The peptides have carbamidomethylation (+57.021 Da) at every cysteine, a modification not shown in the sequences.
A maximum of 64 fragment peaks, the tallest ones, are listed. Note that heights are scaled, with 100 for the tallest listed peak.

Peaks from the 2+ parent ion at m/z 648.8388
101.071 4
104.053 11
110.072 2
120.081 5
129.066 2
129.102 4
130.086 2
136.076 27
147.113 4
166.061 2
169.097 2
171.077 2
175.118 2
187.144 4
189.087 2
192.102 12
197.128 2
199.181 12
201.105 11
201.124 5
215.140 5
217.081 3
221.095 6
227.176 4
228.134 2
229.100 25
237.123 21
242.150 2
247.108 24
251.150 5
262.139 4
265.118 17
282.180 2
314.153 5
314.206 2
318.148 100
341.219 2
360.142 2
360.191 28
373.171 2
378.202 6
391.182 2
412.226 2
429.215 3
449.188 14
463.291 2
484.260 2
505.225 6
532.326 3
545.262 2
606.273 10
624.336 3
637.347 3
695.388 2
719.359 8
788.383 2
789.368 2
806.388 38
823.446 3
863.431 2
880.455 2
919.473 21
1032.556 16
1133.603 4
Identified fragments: {"147.113": "y1 +K", "262.139": "y2 +D", "391.182": "y3 +E", "505.225": "y4 +N", "606.273": "y5 +T", "719.359": "y6 +L", "806.388": "y7 +S", "919.473": "y8 +I", "1032.556": "y9 +L", "1133.603": "y10 +T", "265.118": "b2 +YT", "378.202": "b3 +L", "129.102": "y1-H2O", "130.086": "y1-NH3", "373.171": "y3-H2O", "788.383": "y7-H2O", "789.368": "y7-NH3", "247.108": "b2-H2O", "360.191": "b3-H2O", "237.123": "a2", "187.144": "internal TL-CO", "197.128": "internal TL-H2O", "199.181": "internal LI-CO", "201.124": "internal IS", "215.140": "internal TL", "227.176": "internal LI", "314.206": "internal LIS", "136.076": "immonium Y"}
Best candidate: YTLISLTNEDK
How sure: 0.99
Runners-up: none in contention
Mods: none; Theoretical neutral mass: 1295.6609 Da; Mass error: +1.7 ppm; Intensity explained: 52%; Cleavages seen: 10 of 10; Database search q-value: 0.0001; From protein: SCP domain-containing protein (PSYICH_LOCUS8353, A0A9P0CWV3); Location: 52-62; Species: Psylliodes chrysocephalus; Precursor neutral mass: 1295.663 Da; Order taken from the database: none

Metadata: Biological source: Psylliodes chrysocephalus. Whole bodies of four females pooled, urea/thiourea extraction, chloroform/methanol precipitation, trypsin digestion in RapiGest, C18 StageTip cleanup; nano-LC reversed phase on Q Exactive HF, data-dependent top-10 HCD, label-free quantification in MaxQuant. Sample details: material: whole body, adult females (pool of 4). Digestion of the proteins employed trypsin. Fragmentation method: HCD.